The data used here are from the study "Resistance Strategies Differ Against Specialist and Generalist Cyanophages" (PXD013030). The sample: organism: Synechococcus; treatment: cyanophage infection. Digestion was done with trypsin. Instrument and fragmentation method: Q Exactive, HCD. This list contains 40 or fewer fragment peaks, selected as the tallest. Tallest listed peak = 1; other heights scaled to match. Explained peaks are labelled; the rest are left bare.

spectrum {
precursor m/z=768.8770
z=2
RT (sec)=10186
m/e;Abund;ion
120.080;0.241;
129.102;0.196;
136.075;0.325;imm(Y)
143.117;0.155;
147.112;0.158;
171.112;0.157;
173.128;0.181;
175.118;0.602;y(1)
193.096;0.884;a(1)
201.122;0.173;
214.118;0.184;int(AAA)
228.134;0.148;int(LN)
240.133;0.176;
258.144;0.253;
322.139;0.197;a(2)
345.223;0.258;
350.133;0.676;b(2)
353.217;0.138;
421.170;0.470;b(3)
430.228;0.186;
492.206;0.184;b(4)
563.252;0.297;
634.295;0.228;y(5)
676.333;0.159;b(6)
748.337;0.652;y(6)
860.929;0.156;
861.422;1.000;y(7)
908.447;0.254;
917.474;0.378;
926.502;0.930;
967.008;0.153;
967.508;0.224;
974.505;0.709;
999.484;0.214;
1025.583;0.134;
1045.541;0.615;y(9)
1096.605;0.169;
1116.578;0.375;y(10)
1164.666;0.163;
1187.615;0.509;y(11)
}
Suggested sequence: (+57.02)-YEAAALLNAC(+57.02)LDR
Reliability: 55%
Other contenders: YE(+57.02)AAALLNAC(+57.02)LDR (15%)
Measured neutral mass: 1535.739 Da